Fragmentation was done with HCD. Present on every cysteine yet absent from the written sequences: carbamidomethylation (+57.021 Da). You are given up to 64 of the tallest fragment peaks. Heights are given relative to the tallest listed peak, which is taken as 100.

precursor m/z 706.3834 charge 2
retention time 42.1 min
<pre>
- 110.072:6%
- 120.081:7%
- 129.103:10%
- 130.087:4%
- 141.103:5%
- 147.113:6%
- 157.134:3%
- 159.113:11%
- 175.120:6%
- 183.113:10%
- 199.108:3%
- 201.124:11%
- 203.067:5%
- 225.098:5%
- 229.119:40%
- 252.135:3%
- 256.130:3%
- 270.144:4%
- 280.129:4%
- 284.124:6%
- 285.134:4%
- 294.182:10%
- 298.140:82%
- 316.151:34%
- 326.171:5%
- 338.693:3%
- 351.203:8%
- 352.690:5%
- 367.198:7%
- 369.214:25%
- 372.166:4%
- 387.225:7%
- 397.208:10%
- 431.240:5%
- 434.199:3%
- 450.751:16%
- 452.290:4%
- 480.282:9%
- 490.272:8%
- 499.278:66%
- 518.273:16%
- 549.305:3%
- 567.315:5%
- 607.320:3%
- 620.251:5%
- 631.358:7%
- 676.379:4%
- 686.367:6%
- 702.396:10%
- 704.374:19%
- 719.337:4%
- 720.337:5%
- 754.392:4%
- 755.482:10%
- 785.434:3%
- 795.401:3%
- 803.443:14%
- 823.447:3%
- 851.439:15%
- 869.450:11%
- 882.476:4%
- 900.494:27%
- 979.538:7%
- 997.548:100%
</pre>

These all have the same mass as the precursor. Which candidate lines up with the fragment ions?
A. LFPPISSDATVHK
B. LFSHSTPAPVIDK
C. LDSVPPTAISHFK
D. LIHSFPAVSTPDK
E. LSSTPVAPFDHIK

It is C, LDSVPPTAISHFK. Ion matches (b and y): 1 for A, 1 for B, 13 for C, 1 for D and 3 for E.

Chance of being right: 99%
Assigned peaks: y1 = 147.113; y2 = 294.182; y3 = 431.240; y4 = 518.273; y5 = 631.358; y6 = 702.396; y7 = 803.443; y8 = 900.494; y8^2 = 450.751; y9 = 997.548; y9^2 = 499.278; b2 = 229.119; b3 = 316.151; y1-H2O = 129.103; y1-NH3 = 130.087; y7-H2O = 785.434; y9-H2O = 979.538; y9-H2O^2 = 490.272; b3-H2O = 298.140; b4-H2O = 397.208; a2 = 201.124; PT internal = 199.108; DS internal = 203.067; SH internal = 225.098; PTA-H2O internal = 252.135; PTA internal = 270.144; HF internal = 285.134; PPTA internal = 367.198; SHF internal = 372.166; PPTAI internal = 480.282; PPTAIS internal = 567.315; PTAISH internal = 607.320; imm H = 110.072; imm F = 120.081